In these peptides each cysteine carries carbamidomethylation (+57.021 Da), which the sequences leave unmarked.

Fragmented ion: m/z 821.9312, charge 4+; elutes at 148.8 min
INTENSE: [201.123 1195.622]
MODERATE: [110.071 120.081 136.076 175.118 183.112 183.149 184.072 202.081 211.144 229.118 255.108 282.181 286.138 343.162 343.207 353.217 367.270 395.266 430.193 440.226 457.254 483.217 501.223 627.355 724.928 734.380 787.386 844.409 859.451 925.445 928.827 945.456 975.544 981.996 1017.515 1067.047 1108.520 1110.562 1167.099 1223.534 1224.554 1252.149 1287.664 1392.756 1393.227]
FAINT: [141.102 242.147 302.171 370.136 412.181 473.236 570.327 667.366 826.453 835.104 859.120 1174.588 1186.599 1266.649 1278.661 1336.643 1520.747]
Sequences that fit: unknown
Observed mass: 3283.696 Da

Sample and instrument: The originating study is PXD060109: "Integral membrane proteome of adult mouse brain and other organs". Species sampled: Mus musculus. Experimental condition: genotype: wild type; material: spleen; extract: integral membrane fraction (carbonate-extracted); time: adult. The protein sample was treated with trypsin for digestion.